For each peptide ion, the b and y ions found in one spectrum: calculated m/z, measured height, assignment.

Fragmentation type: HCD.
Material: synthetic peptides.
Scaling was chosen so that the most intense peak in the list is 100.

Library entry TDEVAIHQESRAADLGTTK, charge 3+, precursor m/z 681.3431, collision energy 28
147.11 13 (y(1))
217.08 21 (b(2))
346.12 34 (b(3))
445.19 19 (b(4))
510.28 15 (y(10)++)
516.23 9 (b(5))
519.31 21 (y(5))
638.83 24 (y(12)++)
707.36 75 (y(13)++)
762.36 13 (b(14)++)
763.90 63 (y(14)++)
799.42 100 (y(15)++)
848.95 30 (y(16)++)
894.43 8 (b(8))
913.47 32 (y(17)++)
970.99 13 (y(18)++)
1023.47 7 (b(9))

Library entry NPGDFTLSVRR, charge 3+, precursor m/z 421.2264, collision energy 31
175.12 13 (y(1))
212.10 4 (b(2))
259.16 4 (y(4)++)
315.71 20 (y(5)++)
366.23 97 (y(6)++)
430.29 1 (y(3))
439.76 47 (y(7)++)
497.28 26 (y(8)++)
525.79 100 (y(9)++)
574.31 30 (y(10)++)
630.40 2 (y(5))

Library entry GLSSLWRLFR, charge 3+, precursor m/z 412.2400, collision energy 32
171.11 8 (b(2))
175.12 10 (y(1))
322.19 3 (y(2))
389.23 5 (y(5)++)
435.27 5 (y(3))
445.77 5 (y(6)++)
489.29 12 (y(7)++)
532.80 100 (y(8)++)

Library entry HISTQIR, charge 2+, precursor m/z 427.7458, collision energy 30
175.12 13 (y(1))
251.15 27 (b(2))
517.31 5 (y(4))
567.29 3 (b(5))
604.34 100 (y(5))
717.43 49 (y(6))

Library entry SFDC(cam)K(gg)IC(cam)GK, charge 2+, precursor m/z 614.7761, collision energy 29
147.11 15 (y(1))
204.13 39 (y(2))
235.11 36 (b(2))
350.13 19 (b(3))
364.16 67 (y(3))
440.21 15 (y(6)++)
477.25 39 (y(4))
497.73 20 (y(7)++)
571.26 14 (y(8)++)
719.39 28 (y(5))
752.30 9 (b(5))
879.42 34 (y(6))
994.44 100 (y(7))
1025.42 6 (b(7))
1082.44 5 (b(8))
1141.51 4 (y(8))

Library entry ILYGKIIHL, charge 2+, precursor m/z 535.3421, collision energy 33
132.10 64 (y(1))
227.18 40 (b(2))
269.16 75 (y(2))
382.24 24 (y(3))
422.26 51 (y(7)++)
478.80 34 (y(8)++)
495.33 16 (y(4))
575.36 28 (b(5))
680.45 51 (y(6))
688.44 16 (b(6))
843.51 100 (y(7))
956.59 19 (y(8))

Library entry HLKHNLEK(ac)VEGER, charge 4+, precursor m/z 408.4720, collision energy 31
175.12 37 (y(1))
251.15 25 (b(2))
304.16 8 (y(2))
315.68 6 (b(5)++)
348.20 14 (b(8)+++)
361.18 100 (y(3))
372.22 37 (b(6)++)
379.25 4 (b(3))
380.20 6 (y(6)++)
436.74 66 (b(7)++)
490.23 92 (y(4))
521.79 69 (b(8)++)
571.33 5 (b(9)++)
589.29 12 (y(5))
630.35 8 (b(5))
743.43 6 (b(6))
872.47 10 (b(7))

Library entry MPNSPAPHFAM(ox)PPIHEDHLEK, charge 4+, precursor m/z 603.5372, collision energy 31
147.11 35 (y(1))
229.10 13 (b(2))
276.16 27 (y(2))
343.14 8 (b(3))
389.24 11 (y(3))
416.69 11 (b(8)++)
430.18 12 (b(4))
454.22 18 (y(7)++)
525.74 8 (b(10)++)
526.30 34 (y(4))
559.29 9 (y(9)++)
572.94 14 (y(14)+++)
598.27 17 (b(6))
605.29 74 (y(15)+++)
607.81 63 (y(10)++)
628.97 10 (y(16)+++)
641.33 11 (y(5))
661.32 63 (y(17)+++)
681.33 13 (y(11)++)
690.34 65 (y(18)+++)
695.32 3 (b(7))
712.66 14 (b(19)+++)
716.85 14 (y(12)++)
728.35 52 (y(19)+++)
760.70 100 (y(20)+++)
770.37 22 (y(6))
790.38 42 (y(13)++)
821.39 3 (b(15)++)
832.38 4 (b(8))
858.91 17 (y(14)++)
907.43 73 (y(7))
991.48 25 (y(17)++)
1020.51 4 (y(8))
1035.00 10 (y(18)++)
1068.49 10 (b(19)++)
1092.02 4 (y(19)++)
1117.56 10 (y(9))
1214.62 34 (y(10))